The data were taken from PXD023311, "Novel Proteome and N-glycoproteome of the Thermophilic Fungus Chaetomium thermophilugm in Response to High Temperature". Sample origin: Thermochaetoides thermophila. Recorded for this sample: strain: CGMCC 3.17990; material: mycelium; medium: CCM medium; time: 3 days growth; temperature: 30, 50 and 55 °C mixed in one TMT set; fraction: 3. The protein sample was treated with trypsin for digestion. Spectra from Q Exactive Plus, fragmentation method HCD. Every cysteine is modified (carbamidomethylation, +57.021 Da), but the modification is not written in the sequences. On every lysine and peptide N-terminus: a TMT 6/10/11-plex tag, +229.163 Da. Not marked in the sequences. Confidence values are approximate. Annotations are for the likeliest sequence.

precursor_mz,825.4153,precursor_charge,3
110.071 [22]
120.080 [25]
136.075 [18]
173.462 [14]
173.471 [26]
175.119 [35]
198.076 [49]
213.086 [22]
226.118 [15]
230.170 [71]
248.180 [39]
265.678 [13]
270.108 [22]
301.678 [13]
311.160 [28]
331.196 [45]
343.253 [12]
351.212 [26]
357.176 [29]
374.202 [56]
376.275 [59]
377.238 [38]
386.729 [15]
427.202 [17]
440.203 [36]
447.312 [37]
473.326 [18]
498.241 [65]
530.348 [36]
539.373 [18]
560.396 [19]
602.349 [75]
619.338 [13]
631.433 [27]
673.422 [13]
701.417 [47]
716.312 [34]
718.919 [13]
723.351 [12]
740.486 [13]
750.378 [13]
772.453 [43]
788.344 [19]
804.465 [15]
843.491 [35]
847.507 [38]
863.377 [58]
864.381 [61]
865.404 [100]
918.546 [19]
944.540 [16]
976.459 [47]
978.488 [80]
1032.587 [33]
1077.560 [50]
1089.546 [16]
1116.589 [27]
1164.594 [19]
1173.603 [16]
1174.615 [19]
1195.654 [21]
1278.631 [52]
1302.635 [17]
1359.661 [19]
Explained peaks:
- H immonium, 110.07
- F immonium, 120.08
- y1, 175.12
- cleaved tag, 230.17
- int(DGP), 270.11
- b1, 377.24
- y3, 427.20
- y4, 498.24
- b3, 602.35
- a4, 673.42
- b4, 701.42
- y5, 716.31
- b5, 772.45
- b6, 843.49
- y6, 863.38
- y6 isotope, 864.38
- b7, 944.54
- y7, 976.46
- y8, 1089.55
- b9, 1116.59
- b10, 1173.60
- b10 isotope, 1174.62
Top candidate: FPQVAATGDGPDIIFW[+31.9898]AHDR
How sure: probable
Explained intensity: 40%; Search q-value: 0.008; Protein's organism: Escherichia coli; Neutral mass: 2473.224 Da